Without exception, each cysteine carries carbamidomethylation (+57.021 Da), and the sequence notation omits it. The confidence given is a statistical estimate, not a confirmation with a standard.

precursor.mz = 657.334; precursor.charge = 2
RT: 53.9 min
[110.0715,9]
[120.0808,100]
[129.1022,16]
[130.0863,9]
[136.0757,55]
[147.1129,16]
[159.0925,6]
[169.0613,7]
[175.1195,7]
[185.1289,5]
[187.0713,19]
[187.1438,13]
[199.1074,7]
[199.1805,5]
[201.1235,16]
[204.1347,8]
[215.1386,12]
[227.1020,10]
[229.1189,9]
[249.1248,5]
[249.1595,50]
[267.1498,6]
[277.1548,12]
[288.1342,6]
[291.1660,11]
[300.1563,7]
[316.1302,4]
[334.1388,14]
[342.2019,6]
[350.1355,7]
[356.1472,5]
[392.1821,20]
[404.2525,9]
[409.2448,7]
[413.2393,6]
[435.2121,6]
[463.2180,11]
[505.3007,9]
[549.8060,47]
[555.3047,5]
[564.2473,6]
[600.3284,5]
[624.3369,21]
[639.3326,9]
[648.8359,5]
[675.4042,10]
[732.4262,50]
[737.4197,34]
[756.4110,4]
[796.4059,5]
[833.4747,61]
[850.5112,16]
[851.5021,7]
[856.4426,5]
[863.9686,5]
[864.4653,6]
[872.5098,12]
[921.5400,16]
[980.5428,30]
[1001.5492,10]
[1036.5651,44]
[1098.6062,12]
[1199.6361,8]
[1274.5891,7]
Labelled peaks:
m/z 147.1129: y1 +K
m/z 291.1660: y3 +GS
m/z 404.2525: y4 +L
m/z 505.3007: y5 +T
m/z 675.4042: y7 +GL
m/z 732.4262: y8 +G
m/z 833.4747: y9 +T
m/z 980.5428: y10 +F
m/z 187.0713: b2 +EG
m/z 334.1388: b3 +F
m/z 129.1022: y1-H2O
m/z 130.0863: y1-NH3
m/z 555.3047: y11-H2O²⁺
m/z 169.0613: b2-H2O
m/z 316.1302: b3-H2O
m/z 564.2473: b5-H2O
m/z 120.0808: immonium F
Assignment: EGFFTGGLTLGSK [0.90]
Modifications: none; Formula: C60H92N14O19; Theoretical neutral mass: 1312.6663 Da; Matched intensity: 39%; Cleavages seen: 9 of 12; Observed mass: 1312.653 Da; Residues whose order the peaks leave open: E1-G2, G7-L8, G11-S12

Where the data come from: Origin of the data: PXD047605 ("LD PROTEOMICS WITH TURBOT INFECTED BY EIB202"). This one is from Scophthalmus maximus. Recorded for this sample: material: liver lipid droplets; time: 48 hours post-injection; treatment: PBS injection (control). Proteolysis was carried out with trypsin. Data were collected with HCD fragmentation on Q Exactive HF.